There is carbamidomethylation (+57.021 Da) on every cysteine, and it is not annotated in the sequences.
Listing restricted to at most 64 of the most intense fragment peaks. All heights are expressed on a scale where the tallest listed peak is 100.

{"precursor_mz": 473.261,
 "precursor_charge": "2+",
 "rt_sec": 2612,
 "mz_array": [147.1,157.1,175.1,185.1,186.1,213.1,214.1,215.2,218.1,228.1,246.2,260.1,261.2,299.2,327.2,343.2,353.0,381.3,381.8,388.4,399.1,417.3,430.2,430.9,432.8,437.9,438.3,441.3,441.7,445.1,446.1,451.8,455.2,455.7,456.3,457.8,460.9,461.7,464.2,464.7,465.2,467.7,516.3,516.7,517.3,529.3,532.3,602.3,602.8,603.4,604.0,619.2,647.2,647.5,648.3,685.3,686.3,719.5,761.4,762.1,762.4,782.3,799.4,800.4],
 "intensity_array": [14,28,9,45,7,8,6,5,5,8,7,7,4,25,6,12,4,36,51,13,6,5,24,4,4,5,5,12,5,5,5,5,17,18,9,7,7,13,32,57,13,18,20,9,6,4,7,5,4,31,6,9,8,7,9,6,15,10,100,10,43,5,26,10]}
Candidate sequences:
#1 ALNMQQIK | very high, 99%
Bond coverage: 6 of 7
Assigned peaks:
- y6, 761.4
- precursor-H2O++, 464.7
- b2, 185.1
- y6++, 381.3
- a2, 157.1
- b7, 799.4
- b3, 299.2
- b4, 430.2
- y4, 516.3
- b6, 686.3
- y1, 147.1
- y3, 388.4
- b7 13C, 800.4
- y5, 647.5
- y2, 260.1

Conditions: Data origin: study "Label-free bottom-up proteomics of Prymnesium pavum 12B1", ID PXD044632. The sample is from Prymnesium parvum. Bottom-up label-free proteomics of the haptophyte alga Prymnesium parvum strain 12B1, aimed at finding tryptic peptides that confirm expression of the putative giant PKZILLA polyketide synthase proteins. One cell pellet was digested and injected three times as technical replicates. Sample details: strain: 12B1; material: lyophilized cell pellet; extract: tryptic peptides (urea/SDS lysate). Enzymatic digestion was performed using trypsin. How were the spectra acquired? On Orbitrap Fusion, using CID. Fragment m/z values are accurate only to about 0.5.